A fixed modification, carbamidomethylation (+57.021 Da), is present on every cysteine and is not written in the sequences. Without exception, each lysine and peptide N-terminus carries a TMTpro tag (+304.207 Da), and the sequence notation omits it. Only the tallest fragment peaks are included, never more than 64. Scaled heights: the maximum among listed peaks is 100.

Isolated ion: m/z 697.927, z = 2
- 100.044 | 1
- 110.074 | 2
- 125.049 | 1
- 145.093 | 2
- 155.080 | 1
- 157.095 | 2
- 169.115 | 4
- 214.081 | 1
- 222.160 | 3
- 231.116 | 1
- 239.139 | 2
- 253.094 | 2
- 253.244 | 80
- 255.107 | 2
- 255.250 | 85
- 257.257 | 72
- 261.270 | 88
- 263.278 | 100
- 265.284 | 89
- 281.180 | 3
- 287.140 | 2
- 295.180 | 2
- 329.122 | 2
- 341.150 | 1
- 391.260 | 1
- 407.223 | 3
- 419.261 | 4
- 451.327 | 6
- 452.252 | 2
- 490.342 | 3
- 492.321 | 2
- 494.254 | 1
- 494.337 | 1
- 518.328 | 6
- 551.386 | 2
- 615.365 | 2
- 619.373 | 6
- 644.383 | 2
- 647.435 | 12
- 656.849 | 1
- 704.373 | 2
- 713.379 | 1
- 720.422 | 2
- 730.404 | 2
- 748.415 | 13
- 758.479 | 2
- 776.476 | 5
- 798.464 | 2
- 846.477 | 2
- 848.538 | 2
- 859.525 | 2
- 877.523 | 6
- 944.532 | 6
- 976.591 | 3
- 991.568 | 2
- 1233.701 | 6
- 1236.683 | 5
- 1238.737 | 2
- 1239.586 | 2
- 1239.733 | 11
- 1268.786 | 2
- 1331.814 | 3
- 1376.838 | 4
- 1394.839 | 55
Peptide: NVTEPVK
Chance of being right: 90%
Theoretical neutral mass: 1393.8426 Da; Matched intensity: 18%; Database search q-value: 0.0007; Protein: EARP and GARP complex-interacting protein 1 (Eipr1, G3I3C2); Species: Cricetulus griseus; Measured neutral mass: 1393.839 Da
Interpreted peaks: 391.260: a1 | 419.261: b1 | 451.327: y1 | 518.328: b2 | 619.373: b3 | 647.435: y3 | 720.422: a4 | 730.404: b4-H2O | 748.415: b4 | 758.479: y4-H2O | 776.476: y4 | 859.525: y5-H2O | 877.523: y5 | 944.532: b6 | 976.591: y6 | 1394.839: precursor

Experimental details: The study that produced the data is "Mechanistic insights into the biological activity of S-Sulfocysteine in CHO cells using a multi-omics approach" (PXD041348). The biological material was derived from Cricetulus griseus. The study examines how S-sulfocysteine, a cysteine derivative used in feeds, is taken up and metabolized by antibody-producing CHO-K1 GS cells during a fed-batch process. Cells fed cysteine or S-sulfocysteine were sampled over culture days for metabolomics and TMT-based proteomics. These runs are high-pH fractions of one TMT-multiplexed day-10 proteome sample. Recorded for this sample: run type: fraction series; strain: CHO-K1 GS; material: cells; extract: tryptic peptides, high pH reversed-phase fraction; fraction: fraction 3. The proteins had been digested by trypsin. Data acquired on timsTOF Pro.